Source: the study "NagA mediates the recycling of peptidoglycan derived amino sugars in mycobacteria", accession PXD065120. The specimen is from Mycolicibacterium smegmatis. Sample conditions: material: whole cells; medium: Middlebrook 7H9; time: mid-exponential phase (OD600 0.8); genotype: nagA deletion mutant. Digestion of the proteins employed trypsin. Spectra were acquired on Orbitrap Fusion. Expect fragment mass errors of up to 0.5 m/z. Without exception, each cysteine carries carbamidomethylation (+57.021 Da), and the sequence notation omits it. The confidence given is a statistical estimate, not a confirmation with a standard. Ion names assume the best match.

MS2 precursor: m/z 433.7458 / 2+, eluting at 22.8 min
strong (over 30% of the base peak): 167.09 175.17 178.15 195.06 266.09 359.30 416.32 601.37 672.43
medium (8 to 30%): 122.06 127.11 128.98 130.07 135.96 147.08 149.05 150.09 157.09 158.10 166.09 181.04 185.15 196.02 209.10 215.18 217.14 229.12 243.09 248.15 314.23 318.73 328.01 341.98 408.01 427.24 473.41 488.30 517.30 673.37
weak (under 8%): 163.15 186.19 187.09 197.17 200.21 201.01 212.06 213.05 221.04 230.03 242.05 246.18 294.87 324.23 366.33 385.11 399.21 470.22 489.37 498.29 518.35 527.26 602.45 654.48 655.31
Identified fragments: 175.17 -> y1, 246.18 -> y2, 359.30 -> y3, 488.30 -> y4, 601.37 -> y5, 672.43 -> y6, 195.06 -> b2, 266.09 -> b3, 157.09 -> y1-H2O, 229.12 -> y2-NH3, 470.22 -> y4-H2O, 654.48 -> y6-H2O, 655.31 -> y6-NH3, 248.15 -> b3-H2O, 167.09 -> a2, 489.37 -> y4 iso1, 602.45 -> y5 iso1, 673.37 -> y6 iso1
Sequences that fit:
1) GHAIEIAR, probability 99%
Elemental formula: C37H63N13O11
Error: +0.1 ppm
Backbone bonds with an ion: 6 of 7
Protein: Diacylglycerol kinase catalytic region (MSMEI_1879, I7G5B6)
Location: 41-48
Order not shown by the fragments: G1-H2